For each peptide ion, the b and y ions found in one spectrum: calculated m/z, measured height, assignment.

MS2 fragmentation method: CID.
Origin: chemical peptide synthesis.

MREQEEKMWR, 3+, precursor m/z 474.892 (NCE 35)
175.119 10 y1
246.623 2 y3(2+)
273.129 2 b4(2+)
288.149 6 b2
310.671 14 y4(2+)
337.650 3 b5(2+)
361.198 39 y2
375.192 34 y5(2+)
402.171 3 b6(2+)
417.191 18 b3
439.713 4 y6(2+)
466.219 15 b7(2+)
492.239 100 y3
503.742 4 y7(2+)
531.739 11 b8(2+)
545.250 19 b4
568.264 6 y8(2+)
620.334 33 y4
624.779 3 b9(2+)
646.314 15 y9(2+)
674.293 80 b5
749.376 14 y5
803.335 37 b6
878.419 2 y6
931.430 5 b7

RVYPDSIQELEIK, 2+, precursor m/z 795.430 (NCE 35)
260.197 17 y2
359.680 1 b6(2+)
389.239 4 y3
419.240 19 b3
480.274 4 y8(2+)
502.324 15 y4
516.293 1 b4
544.772 28 b9(2+)
586.314 1 y10(2+)
601.314 14 b10(2+)
631.320 66 b5
665.836 9 b11(2+)
667.846 1 y11(2+)
718.352 9 b6
722.378 3 b12(2+)
759.425 6 y6
831.436 30 b7
872.509 2 y7
959.495 76 b8
1088.537 66 b9
1171.620 10 y10
1201.621 26 b10
1330.664 100 b11
1334.684 3 y11
1433.752 3 y12
1443.748 35 b12

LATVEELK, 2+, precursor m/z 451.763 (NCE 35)
147.113 1 y1
185.128 27 b2
260.197 9 y2
286.176 6 b3
359.703 9 y6(2+)
385.245 3 b4
389.239 2 y3
518.282 13 y4
617.350 12 y5
643.330 3 b6
718.398 100 y6
756.414 3 b7
789.435 8 y7

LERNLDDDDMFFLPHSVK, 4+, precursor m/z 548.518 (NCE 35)
200.121 1 b3(2+)
227.475 6 y6(3+)
235.640 7 y4(2+)
243.134 9 b2
246.181 3 y2
257.143 3 b4(2+)
276.497 2 y7(3+)
284.166 15 y5(2+)
313.685 8 b5(2+)
325.520 2 y8(3+)
333.213 8 y3
340.708 12 y6(2+)
369.200 7 y9(3+)
371.198 46 b6(2+)
399.235 8 b3
407.543 5 y10(3+)
414.242 20 y7(2+)
428.712 24 b7(2+)
445.885 5 y11(3+)
470.272 11 y4
484.227 20 y12(3+)
486.225 26 b8(2+)
487.777 54 y8(2+)
513.278 20 b4
522.570 20 y13(3+)
543.739 1 b9(2+)
553.297 9 y9(2+)
560.264 6 y14(3+)
567.325 100 y5
598.279 8 y15(3+)
609.259 26 b10(2+)
610.810 30 y10(2+)
620.286 8 b15(3+)
626.362 24 b5
649.297 7 b16(3+)
650.312 24 y16(3+)
668.324 39 y11(2+)
680.409 34 y6
682.793 30 b11(2+)
693.326 43 y17(3+)
725.837 86 y12(2+)
741.389 14 b6
756.327 31 b12(2+)
783.351 42 y13(2+)
812.869 3 b13(2+)
827.477 27 y7
839.893 3 y14(2+)
856.416 3 b7
861.396 1 b14(2+)
896.914 1 y15(2+)
971.443 2 b8
973.441 2 b16(2+)
974.546 7 y8
974.965 6 y16(2+)
1086.470 8 b9
1105.586 1 y9
1217.510 4 b10
1364.579 1 b11

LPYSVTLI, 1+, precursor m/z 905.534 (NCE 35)
346.234 2 y3
374.207 10 b3
461.239 9 b4
532.334 22 y5
560.308 35 b5
661.356 70 b6
695.397 2 y6
774.440 100 b7
792.450 15 y7

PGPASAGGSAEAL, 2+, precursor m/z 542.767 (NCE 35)
203.139 29 y2
252.134 2 b3
323.171 47 b4
332.182 24 y3
403.219 24 y4
410.203 29 b5
481.241 41 b6
490.251 24 y5
595.283 16 b8
604.294 41 y7
675.331 29 y8
682.315 37 b9
753.353 65 b10
762.363 57 y9
882.395 100 b11
953.432 86 b12

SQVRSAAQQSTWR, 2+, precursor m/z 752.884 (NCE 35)
216.098 10 b2
315.166 7 b3
361.198 15 y2
414.720 3 b8(2+)
438.720 1 y7(2+)
462.246 12 y3
471.267 26 b4
478.749 4 b9(2+)
522.265 1 b10(2+)
549.278 24 y4
558.299 7 b5
572.789 3 b11(2+)
595.805 6 y10(2+)
629.337 10 b6
645.339 18 y11(2+)
665.829 3 b12(2+)
677.337 22 y5
700.374 31 b7
709.368 7 y12(2+)
805.395 29 y6
828.432 34 b8
876.432 49 y7
947.469 40 y8
956.491 34 b9
1034.501 100 y9
1043.523 21 b10
1144.571 44 b11
1330.650 32 b12

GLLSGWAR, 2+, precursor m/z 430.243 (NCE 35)
171.113 23 b2
175.119 5 y1
246.156 6 y2
284.197 35 b3
345.190 61 y6(2+)
371.229 30 b4
401.732 1 y7(2+)
489.257 53 y4
576.289 100 y5
614.330 5 b6
685.367 5 b7
689.373 67 y6

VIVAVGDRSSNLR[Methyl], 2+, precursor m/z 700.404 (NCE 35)
213.160 12 b2
302.219 3 y2
312.228 12 b3
373.717 100 y6(2+)
383.265 21 b4
405.745 2 b8(2+)
416.262 4 y3
431.230 2 y7(2+)
459.741 4 y8(2+)
482.334 6 b5
503.294 6 y4
509.275 4 y9(2+)
539.355 3 b6
544.794 8 y10(2+)
549.799 3 b11(2+)
590.326 26 y5
594.328 10 y11(2+)
606.341 2 b12(2+)
650.870 6 y12(2+)
654.382 12 b7
746.427 19 y6
810.483 10 b8
897.515 3 b9
918.475 8 y8
984.547 4 b10
1017.544 4 y9
1098.590 14 b11
1211.674 34 b12

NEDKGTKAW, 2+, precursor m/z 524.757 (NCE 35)
205.097 67 y1
244.093 44 b2
276.134 56 y2
345.700 22 y6(2+)
359.120 44 b3
387.193 22 b7(2+)
403.214 56 y7(2+)
404.229 22 y3
422.712 78 b8(2+)
467.735 78 y8(2+)
487.215 44 b4
505.277 56 y4
544.236 11 b5
562.298 100 y5
645.284 33 b6
690.393 67 y6
773.379 56 b7
805.420 78 y7
844.416 56 b8

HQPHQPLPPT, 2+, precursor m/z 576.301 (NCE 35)
217.118 12 y2
266.125 7 b2
314.171 77 y3
314.651 12 b5(2+)
363.178 2 b3
419.720 13 b7(2+)
427.255 2 y4
443.743 10 y8(2+)
468.246 16 b8(2+)
500.236 8 b4
507.772 9 y9(2+)
516.772 27 b9(2+)
524.308 14 y5
628.295 20 b5
652.366 4 y6
789.425 1 y7
838.432 100 b7
886.478 17 y8
935.485 3 b8
1014.537 1 y9

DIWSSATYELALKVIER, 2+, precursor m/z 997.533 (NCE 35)
304.162 2 y2
415.198 8 b3
417.246 16 y3
471.311 2 y8(2+)
502.230 10 b4
516.314 34 y4
535.832 3 y9(2+)
589.262 2 b5
617.364 3 y10(2+)
644.409 42 y5
660.299 4 b6
667.888 5 y11(2+)
703.406 10 y12(2+)
739.880 2 b13(2+)
746.922 17 y13(2+)
757.493 44 y6
761.346 9 b7
789.414 3 b14(2+)
790.438 42 y14(2+)
828.530 55 y7
845.956 3 b15(2+)
883.478 100 y15(2+)
910.477 4 b16(2+)
924.410 9 b8
940.020 30 y16(2+)
941.614 62 y8
1053.452 11 b9
1070.657 67 y9
1166.536 7 b10
1233.720 61 y10
1237.573 14 b11
1334.768 78 y11
1350.658 10 b12
1405.805 38 y12
1492.837 22 y13
1577.821 13 b14
1579.869 26 y14
1690.905 4 b15
1765.948 4 y15
1819.948 7 b16

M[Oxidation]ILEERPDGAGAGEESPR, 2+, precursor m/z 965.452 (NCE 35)
488.246 5 y4
649.808 11 y13(2+)
714.329 21 y14(2+)
930.428 100 y10
1000.477 58 b8
1142.507 11 y12
1571.701 5 b15